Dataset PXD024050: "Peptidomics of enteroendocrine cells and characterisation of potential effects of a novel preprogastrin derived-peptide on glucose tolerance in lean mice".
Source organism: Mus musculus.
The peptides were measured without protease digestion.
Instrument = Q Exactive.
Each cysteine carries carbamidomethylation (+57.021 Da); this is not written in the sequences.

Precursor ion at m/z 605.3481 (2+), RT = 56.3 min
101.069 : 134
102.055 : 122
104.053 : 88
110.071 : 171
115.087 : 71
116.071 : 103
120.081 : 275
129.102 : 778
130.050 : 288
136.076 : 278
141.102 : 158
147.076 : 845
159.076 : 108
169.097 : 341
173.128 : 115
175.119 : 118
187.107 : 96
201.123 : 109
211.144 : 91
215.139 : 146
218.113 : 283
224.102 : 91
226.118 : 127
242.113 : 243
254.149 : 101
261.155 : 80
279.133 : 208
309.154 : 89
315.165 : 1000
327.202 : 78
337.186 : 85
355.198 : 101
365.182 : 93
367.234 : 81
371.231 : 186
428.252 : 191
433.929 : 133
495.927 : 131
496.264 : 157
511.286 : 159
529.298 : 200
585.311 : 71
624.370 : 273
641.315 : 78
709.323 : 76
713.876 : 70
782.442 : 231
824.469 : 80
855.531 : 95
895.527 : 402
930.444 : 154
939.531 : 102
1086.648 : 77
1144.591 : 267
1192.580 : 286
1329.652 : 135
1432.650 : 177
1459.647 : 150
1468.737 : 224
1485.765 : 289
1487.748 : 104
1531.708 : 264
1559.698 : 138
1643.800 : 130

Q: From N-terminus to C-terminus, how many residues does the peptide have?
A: The peptide is 12 residues long.

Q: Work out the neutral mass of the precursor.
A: Computed: 1208.682 Da. Method: (m/z − 1.00728) × 2.

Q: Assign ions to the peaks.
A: 147.076 y1 +Q, 218.113 y2 +A, 315.165 y3 +P, 428.252 y4 +L, 159.076 b2 +SA, 529.298 b5 +IKE, 782.442 b8 +PGV, 895.527 b9 +L, 130.050 y1-NH3, 254.149 b3-H2O, 511.286 b5-H2O, 337.186 KEP-H2O internal, 355.198 KEP internal, 367.234 PGVL internal, 371.231 IKE internal, 102.055 immonium E

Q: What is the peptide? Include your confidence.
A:
- SAIKEPGVLPAQ (confidence 0.99)

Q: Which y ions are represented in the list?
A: y1, y2, y3 and y4.

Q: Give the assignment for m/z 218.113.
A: The peak at m/z 218.113 belongs to y2, i.e. the last 2 residues (AQ), charge 1+.